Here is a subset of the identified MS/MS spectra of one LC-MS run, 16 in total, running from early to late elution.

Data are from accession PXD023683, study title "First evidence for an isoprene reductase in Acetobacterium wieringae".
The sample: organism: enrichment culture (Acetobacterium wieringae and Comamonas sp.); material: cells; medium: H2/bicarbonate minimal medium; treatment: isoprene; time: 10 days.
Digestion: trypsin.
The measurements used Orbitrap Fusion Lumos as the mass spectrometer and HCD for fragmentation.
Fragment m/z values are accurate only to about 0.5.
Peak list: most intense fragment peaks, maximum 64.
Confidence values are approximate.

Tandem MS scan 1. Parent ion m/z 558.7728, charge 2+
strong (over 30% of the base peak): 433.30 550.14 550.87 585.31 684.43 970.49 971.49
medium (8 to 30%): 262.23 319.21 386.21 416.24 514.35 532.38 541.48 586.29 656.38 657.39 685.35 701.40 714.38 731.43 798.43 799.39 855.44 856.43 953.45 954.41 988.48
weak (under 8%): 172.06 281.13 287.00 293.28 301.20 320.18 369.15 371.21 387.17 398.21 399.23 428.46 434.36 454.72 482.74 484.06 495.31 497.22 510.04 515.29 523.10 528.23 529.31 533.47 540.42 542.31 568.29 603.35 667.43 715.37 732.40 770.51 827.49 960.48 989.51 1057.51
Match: RNDQAVNGDK (firm)
Calculated mass: 1115.5319 Da
Neutral mass: 1115.531 Da
Ions assigned:
550.14,parent-18^2+
970.49,b9
684.43,b6
971.49,b9 isotope
433.30,y4
585.31,b5
386.21,b3
798.43,b7
656.38,a6
319.21,y3
685.35,b6 isotope
714.38,y7-17
514.35,b4 or y5-18
855.44,b8
262.23,y2
731.43,y7
799.39,b7 isotope
953.45,b9-17
954.41,b9-17 isotope
856.43,b8 isotope
532.38,y5
416.24,y4-17
715.37,y7-17 isotope
387.17,b3 isotope
434.36,y4 isotope
369.15,b3-17
827.49,a8
732.40,y7 isotope
667.43,b6-17
603.35,y6
770.51,a7
568.29,b5-17
497.22,b4-17
960.48,y9
301.20,y3-18
533.47,y5 isotope

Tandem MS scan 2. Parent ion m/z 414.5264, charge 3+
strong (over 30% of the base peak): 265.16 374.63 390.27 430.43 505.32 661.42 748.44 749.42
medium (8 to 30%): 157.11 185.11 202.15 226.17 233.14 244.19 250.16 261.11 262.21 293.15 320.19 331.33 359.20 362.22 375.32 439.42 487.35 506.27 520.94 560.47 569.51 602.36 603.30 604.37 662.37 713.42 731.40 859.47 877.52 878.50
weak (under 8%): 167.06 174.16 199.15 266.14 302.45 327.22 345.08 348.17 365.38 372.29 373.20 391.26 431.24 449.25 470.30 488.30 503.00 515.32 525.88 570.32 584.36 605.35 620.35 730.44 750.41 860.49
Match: SNYESGVDKDK (firm)
Calculated mass: 1240.5572 Da
Neutral mass: 1240.557 Da
Ions assigned:
748.44,y7
505.32,y4
749.42,y7 isotope
430.43,y8-18^2+
661.42,y6
390.27,y3
374.63,y7^2+
202.15,b2
877.52,y8
262.21,y2
185.11,b2-17
859.47,y8-18
604.37,y5
520.94,y9^2+
506.27,y4 isotope
878.50,y8 isotope
662.37,y6 isotope
331.33,y6^2+
487.35,y4-18
439.42,y8^2+
731.40,y7-17
730.44,y7-18
391.26,y3 isotope
174.16,a2
620.35,b6-18
605.35,y5 isotope
372.29,y3-18
348.17,b3-17

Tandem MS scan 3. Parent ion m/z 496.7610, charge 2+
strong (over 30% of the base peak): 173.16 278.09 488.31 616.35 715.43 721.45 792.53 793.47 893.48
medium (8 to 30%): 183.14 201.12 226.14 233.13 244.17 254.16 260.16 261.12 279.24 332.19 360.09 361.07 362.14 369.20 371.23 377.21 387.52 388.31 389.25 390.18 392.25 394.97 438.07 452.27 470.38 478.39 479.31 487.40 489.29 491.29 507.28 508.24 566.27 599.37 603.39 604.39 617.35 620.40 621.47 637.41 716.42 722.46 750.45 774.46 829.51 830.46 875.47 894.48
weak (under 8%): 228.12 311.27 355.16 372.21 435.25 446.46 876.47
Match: YNVQVQNK (firm)
Calculated mass: 991.5087 Da
Neutral mass: 991.507 Da
Ions assigned:
488.31,y4
278.09,b2
715.43,y6
616.35,y5
261.12,b2-17 or y2
389.25,y3
716.42,y6 isotope
829.51,y7
599.37,y5-17
360.09,b3-17
377.21,b3
489.29,y4 isotope
244.17,y2-17
830.46,y7 isotope
371.23,y3-18
260.16,b2-18
617.35,y5 isotope

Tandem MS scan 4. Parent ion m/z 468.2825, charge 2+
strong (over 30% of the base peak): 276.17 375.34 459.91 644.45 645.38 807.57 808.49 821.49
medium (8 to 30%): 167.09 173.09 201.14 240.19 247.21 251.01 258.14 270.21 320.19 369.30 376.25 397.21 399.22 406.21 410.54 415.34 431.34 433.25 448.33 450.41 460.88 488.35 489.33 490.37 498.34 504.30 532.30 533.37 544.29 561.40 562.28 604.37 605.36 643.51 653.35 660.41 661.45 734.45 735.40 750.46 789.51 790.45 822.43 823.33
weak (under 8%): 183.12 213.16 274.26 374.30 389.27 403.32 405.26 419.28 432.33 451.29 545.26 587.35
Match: KYGVIVEK (firm)
Calculated mass: 934.5488 Da
Neutral mass: 934.550 Da
Ions assigned:
807.57,y7
644.45,y6
808.49,y7 isotope
645.38,y6 isotope
276.17,y2
375.34,y3
561.40,b5
660.41,b6
488.35,y4
789.51,b7
376.25,y3 isotope
448.33,b4
562.28,b5 isotope
587.35,y5
274.26,b2-18

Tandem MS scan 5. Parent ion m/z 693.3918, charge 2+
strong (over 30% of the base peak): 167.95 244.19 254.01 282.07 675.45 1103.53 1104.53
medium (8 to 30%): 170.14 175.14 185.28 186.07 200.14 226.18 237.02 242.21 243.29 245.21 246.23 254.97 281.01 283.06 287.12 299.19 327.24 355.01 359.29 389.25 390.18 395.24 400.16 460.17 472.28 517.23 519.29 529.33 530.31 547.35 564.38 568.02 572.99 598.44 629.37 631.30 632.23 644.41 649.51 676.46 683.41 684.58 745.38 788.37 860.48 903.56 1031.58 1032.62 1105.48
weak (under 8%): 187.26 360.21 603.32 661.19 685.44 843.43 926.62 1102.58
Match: LGALKDSQINQAK (good)
Calculated mass: 1384.7674 Da
Neutral mass: 1384.769 Da
Ions assigned:
460.17,y4
903.56,y8
242.21,b3
1031.58,y9
598.44,b6
1032.62,y9 isotope
788.37,y7
572.99,y10^2+
327.24,a4
200.14,y2-18
926.62,b9

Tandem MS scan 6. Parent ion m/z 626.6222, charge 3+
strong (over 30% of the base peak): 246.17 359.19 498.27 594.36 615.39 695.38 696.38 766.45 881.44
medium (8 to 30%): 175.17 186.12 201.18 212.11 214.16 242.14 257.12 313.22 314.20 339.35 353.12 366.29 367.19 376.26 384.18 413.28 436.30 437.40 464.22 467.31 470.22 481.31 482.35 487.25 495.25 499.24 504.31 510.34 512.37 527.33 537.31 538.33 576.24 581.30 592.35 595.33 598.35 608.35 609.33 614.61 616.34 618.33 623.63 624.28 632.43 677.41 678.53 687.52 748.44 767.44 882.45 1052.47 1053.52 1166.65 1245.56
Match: MNLQQPNGNDATGTFNR (firm)
Calculated mass: 1876.8486 Da
Neutral mass: 1876.845 Da
Ions assigned:
594.36,y5
695.38,y6
246.17,b2
766.45,y7
359.19,b3
498.27,y9^2+
881.44,y8
615.39,b5
632.43,y12^2+
487.25,b4
595.33,y5 isotope
1052.47,y10
436.30,y3
537.31,y4
748.44,y7-18
767.44,y7 isotope
687.52,y13-18^2+
175.17,y1
1166.65,y11
677.41,y6-18
616.34,b5 isotope
470.22,b4-17
882.45,y8 isotope
592.35,b11^2+
1245.56,y12-18
1053.52,y10 isotope

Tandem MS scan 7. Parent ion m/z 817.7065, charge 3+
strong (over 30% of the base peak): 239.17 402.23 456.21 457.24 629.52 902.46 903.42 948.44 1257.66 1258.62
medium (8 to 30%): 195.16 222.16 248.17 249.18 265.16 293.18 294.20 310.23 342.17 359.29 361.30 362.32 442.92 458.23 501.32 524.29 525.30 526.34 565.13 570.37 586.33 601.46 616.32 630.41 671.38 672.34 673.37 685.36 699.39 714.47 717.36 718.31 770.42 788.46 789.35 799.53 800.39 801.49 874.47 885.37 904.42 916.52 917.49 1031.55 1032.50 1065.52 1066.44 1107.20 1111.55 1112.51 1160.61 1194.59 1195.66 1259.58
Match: THYVDTANYEPEDTTKFEYK (firm)
Calculated mass: 2450.0914 Da
Neutral mass: 2450.098 Da
Ions assigned:
1257.66,y10
902.46,b8
1258.62,y10 isotope
629.52,y10^2+
402.23,b3
903.42,b8 isotope
239.17,b2
717.36,b6
293.18,y2-17
501.32,b4
1065.52,b9
770.42,b7-18
788.46,b7
310.23,y2
1031.55,y8
1160.61,y9
586.33,y4
699.39,b6-18
916.52,y7
1194.59,b10
1066.44,b9 isotope
616.32,b5
718.31,b6 isotope
1032.50,y8 isotope
714.47,y5
1107.20,y18^2+
874.47,a8
1195.66,b10 isotope
359.29,b6^2+

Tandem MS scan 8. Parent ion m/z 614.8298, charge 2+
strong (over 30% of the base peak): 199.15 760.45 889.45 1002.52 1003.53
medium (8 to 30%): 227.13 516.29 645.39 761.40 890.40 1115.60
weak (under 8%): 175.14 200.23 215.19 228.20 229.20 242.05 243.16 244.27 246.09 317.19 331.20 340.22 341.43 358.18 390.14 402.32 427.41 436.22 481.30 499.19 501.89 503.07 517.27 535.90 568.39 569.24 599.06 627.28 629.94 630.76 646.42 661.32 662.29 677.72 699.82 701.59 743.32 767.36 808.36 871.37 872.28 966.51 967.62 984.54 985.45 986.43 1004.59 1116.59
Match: IILEDENGVAR (firm)
Calculated mass: 1227.6459 Da
Neutral mass: 1227.645 Da
Ions assigned:
1002.52,y9
1003.53,y9 isotope
199.15,a2
889.45,y8
760.45,y7
227.13,b2
890.40,y8 isotope
645.39,y6
516.29,y5
1115.60,y10
761.40,y7 isotope
871.37,y8-18
402.32,y4
340.22,b3
985.45,y9-17
646.42,y6 isotope
1116.59,y10 isotope
246.09,y2
872.28,y8-18 isotope
984.54,y9-18
501.89,y9^2+
517.27,y5 isotope
986.43,y9-17 isotope

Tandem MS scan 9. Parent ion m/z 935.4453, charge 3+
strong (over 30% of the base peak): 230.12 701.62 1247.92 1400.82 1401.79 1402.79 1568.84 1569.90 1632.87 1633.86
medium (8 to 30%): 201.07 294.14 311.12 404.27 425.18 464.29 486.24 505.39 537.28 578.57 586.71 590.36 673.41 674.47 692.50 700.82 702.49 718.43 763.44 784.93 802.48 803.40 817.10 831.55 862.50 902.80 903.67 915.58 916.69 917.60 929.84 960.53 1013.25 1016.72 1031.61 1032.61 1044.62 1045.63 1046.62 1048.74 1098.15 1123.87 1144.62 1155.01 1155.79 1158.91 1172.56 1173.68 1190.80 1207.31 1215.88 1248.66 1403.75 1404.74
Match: YM(ox)NANVAGVHVPDEM(ox)IAELQADKEK (good)
Calculated mass: 2803.3157 Da
Neutral mass: 2803.314 Da
Ions assigned:
1632.87,y14
1247.92,y23^2+
1633.86,y14 isotope
831.55,y7
311.12,b2
817.10,y14^2+
1048.74,y19^2+
1031.61,y9
537.28,b10^2+
425.18,b3
960.53,y8
1172.56,b11
1013.25,y18^2+
763.44,b7-17
1190.80,y22^2+
718.43,y6
590.36,y5
404.27,y3
1173.68,b11 isotope
1155.01,y21^2+
929.84,parent-18^3+
1144.62,y10
1098.15,y20^2+
1032.61,y9 isotope

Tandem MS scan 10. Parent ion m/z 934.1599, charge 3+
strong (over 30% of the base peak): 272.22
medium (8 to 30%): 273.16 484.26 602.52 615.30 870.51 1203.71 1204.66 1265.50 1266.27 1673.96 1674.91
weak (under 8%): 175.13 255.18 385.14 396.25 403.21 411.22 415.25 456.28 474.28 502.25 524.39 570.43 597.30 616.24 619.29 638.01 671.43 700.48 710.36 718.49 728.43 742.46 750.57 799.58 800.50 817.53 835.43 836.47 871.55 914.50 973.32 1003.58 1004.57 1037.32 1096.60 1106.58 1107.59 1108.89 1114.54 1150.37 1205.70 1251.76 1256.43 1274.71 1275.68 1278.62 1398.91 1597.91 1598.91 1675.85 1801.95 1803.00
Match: EGDTVLIKPNLAFQAPPESHAVVDPR (firm)
Calculated mass: 2799.4555 Da
Neutral mass: 2799.458 Da
Ions assigned:
272.22,y2
1203.71,y11
1265.50,b24^2+
1204.66,y11 isotope
484.26,b5-18
615.30,b6
870.51,b25-18^3+ or b25-17^3+
602.52,y11^2+
1106.58,y10
597.30,b6-18
175.13,y1
728.43,b7
1274.71,y12
502.25,b5
799.58,b15^2+
1107.59,y10 isotope
385.14,b4-18
255.18,y2-17
1597.91,b15
973.32,y18^2+
710.36,b7-18
1037.32,y19^2+
1251.76,b12
403.21,b4
616.24,b6 isotope
1150.37,y21^2+
1398.91,b13
474.28,a5
638.01,y12^2+

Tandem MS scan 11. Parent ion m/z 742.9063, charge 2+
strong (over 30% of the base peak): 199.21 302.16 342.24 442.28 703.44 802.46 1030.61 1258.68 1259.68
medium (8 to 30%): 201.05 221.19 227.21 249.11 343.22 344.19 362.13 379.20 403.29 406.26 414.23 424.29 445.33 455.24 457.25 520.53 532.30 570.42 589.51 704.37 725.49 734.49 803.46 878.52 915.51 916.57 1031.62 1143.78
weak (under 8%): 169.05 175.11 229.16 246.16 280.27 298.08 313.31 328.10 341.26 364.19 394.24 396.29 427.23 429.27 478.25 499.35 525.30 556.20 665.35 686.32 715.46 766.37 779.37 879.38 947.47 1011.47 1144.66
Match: IIDIDLVNSQQAR (firm)
Calculated mass: 1483.7995 Da
Neutral mass: 1483.798 Da
Ions assigned:
1030.61,y9
1258.68,y11
703.44,y6
802.46,y7
342.24,b3
1259.68,y11 isotope
199.21,a2
1031.62,y9 isotope
915.51,y8
916.57,y8 isotope
803.46,y7 isotope
704.37,y6 isotope
1143.78,y10
227.21,b2
589.51,y5
570.42,b5
878.52,b8-18
455.24,b4
246.16,y2
879.38,b8-18 isotope
175.11,y1
229.16,y2-17
1144.66,y10 isotope
427.23,a4
665.35,b6-18

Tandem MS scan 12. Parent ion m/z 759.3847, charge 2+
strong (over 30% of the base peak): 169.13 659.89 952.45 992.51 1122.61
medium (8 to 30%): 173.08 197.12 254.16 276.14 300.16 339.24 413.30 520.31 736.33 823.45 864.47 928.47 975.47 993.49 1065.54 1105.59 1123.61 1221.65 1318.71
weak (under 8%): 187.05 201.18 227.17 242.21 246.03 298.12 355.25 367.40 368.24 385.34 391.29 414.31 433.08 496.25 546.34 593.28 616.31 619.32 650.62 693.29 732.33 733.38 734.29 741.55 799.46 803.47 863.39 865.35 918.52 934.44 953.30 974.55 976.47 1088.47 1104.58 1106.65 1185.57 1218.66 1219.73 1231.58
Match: GEILIQMNVEDTR (firm)
Calculated mass: 1516.7555 Da
Neutral mass: 1516.755 Da
Ions assigned:
169.13,b2-18
992.51,y8
1105.59,y9
300.16,b3
864.47,y7
413.30,b4
993.49,y8 isotope
520.31,y4
975.47,y8-17
276.14,y2
733.38,y6
391.29,y3
367.40,y6^2+
1106.65,y9 isotope
1218.66,y10
974.55,y8-18
976.47,y8-17 isotope
385.34,a4
414.31,b4 isotope
187.05,b2
865.35,y7 isotope
1219.73,y10 isotope
1088.47,y9-17
619.32,y5
734.29,y6 isotope

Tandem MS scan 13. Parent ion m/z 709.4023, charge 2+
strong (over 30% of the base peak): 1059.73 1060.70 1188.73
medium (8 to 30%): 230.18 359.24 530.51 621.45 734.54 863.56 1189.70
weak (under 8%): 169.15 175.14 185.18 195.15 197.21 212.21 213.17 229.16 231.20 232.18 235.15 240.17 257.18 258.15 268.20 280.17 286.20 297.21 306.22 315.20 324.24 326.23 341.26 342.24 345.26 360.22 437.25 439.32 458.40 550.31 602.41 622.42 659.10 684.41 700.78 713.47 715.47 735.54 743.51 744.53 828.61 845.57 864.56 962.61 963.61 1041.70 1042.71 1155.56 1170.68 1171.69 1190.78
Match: TKEPVELYLLGR (good)
Calculated mass: 1416.7977 Da
Neutral mass: 1416.790 Da
Ions assigned:
1059.73,y9
1060.70,y9 isotope
1188.73,y10
359.24,b3
1189.70,y10 isotope
230.18,b2
863.56,y7
734.54,y6
621.45,y5
530.51,y9^2+
341.26,b3-18
962.61,y8
1170.68,y10-18
864.56,y7 isotope
458.40,y4
735.54,y6 isotope
212.21,b2-18
360.22,b3 isotope
963.61,y8 isotope
659.10,y11^2+
345.26,y3
622.42,y5 isotope
232.18,y2
175.14,y1
684.41,b6

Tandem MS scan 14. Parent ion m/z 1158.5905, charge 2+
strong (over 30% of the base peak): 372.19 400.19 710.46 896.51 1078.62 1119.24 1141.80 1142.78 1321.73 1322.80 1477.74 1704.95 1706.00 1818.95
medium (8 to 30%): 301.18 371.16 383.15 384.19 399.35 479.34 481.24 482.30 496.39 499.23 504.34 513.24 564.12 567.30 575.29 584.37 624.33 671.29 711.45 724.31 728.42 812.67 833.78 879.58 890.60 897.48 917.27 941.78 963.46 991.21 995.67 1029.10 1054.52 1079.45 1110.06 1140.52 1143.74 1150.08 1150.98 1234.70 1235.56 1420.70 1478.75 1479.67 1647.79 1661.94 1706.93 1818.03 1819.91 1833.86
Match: VNGEVIGGIGVSGGSVDEDMIIAK (good)
Calculated mass: 2315.1679 Da
Neutral mass: 2315.166 Da
Ions assigned:
1321.73,y13
1477.74,y15
400.19,b4
1322.80,y13 isotope
1704.95,y18
1706.00,y18 isotope
372.19,a4
896.51,b10
1818.03,y19
584.37,a6
482.30,b5-17
1647.79,y17
1479.67,b17-18
499.23,b5
481.24,b5-18
383.15,b4-17
879.58,b10-17
1420.70,y14
575.29,y5
1478.75,y15 isotope
1234.70,y12
995.67,b11

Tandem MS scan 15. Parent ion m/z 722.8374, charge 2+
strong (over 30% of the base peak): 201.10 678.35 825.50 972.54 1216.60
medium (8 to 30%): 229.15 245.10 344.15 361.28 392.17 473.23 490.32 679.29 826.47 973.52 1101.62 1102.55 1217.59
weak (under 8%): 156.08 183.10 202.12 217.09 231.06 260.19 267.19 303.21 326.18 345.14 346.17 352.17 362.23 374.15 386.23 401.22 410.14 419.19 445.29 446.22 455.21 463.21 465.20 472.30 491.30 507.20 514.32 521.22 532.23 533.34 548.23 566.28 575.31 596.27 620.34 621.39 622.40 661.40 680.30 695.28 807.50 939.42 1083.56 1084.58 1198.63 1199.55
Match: DIDEFFGMETLK (firm)
Calculated mass: 1443.6592 Da
Neutral mass: 1443.660 Da
Ions assigned:
201.10,a2
825.50,y7
678.35,y6
1216.60,y10
972.54,y8
1217.59,y10 isotope
344.15,b3
229.15,b2
973.52,y8 isotope
826.47,y7 isotope
679.29,y6 isotope
1101.62,y9
473.23,b4
361.28,y3
490.32,y4
1102.55,y9 isotope
621.39,y5
260.19,y2
1198.63,y10-18
1083.56,y9-18
472.30,y4-18
362.23,y3 isotope
445.29,a4
661.40,y6-17
807.50,y7-18
326.18,b3-18
455.21,b4-18
491.30,y4 isotope
620.34,b5
622.40,y5 isotope

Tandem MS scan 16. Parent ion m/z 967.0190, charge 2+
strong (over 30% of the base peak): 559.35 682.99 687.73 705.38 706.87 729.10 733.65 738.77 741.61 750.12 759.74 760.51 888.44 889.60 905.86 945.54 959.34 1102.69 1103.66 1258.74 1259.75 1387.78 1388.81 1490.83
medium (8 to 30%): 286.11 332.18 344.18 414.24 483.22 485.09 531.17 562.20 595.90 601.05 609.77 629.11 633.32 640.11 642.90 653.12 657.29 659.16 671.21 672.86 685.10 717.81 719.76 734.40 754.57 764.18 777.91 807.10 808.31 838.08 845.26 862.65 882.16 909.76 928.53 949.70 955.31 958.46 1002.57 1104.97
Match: AMTELEGVTLESIVIATR (good)
Calculated mass: 1932.0238 Da
Neutral mass: 1932.023 Da
Ions assigned:
1102.69,y10
1258.74,y12
1103.66,y10 isotope
1387.78,y13
888.44,y8
1259.75,y12 isotope
1388.81,y13 isotope
559.35,y5
286.11,b3-18
657.29,b6-18